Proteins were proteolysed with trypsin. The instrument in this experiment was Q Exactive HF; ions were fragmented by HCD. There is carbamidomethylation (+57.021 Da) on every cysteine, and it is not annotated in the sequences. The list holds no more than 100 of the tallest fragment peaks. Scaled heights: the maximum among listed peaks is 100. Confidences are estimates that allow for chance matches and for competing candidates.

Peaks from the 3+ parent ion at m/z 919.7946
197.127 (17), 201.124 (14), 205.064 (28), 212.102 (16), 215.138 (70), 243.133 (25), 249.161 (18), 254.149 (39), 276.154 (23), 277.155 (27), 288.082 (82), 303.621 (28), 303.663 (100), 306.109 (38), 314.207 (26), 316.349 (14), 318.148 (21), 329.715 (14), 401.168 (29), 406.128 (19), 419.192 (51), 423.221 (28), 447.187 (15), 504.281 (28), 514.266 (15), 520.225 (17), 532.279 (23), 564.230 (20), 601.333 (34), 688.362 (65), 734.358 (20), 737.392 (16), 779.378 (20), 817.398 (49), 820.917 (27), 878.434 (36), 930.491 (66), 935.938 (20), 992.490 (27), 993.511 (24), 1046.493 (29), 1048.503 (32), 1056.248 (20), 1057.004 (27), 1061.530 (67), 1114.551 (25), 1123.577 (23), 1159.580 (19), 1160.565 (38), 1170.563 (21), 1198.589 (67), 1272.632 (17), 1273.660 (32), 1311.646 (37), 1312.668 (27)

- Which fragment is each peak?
  504.281 [y4]; 601.333 [y5 +P]; 688.362 [y6 +S]; 817.398 [y7 +E]; 930.491 [y8 +L]; 1061.530 [y9 +M]; 1198.589 [y10 +H]; 820.917 [y14++]; 878.434 [y15++ +N(deam)]; 935.938 [y16++ +D]; 992.490 [y17++ +I]; 1057.004 [y18++ +E]; 215.138 [b2 +IT]; 419.192 [b4 +GM(ox)]; 532.279 [b5 +L]; 1048.503 [y18-NH3++]; 197.127 [b2-H2O]; 254.149 [b3-H2O]; 514.266 [b5-H2O]; 201.124 [internal SL]; 205.064 [internal GM(ox)]; 243.133 [internal LE]; 306.109 [internal TGM(ox)]; 318.148 [internal GM(ox)L]; 401.168 [internal SPES]

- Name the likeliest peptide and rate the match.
  ITGM(ox)LLEIDN(deam)SELLHMLESPESLR
Posterior probability: 98%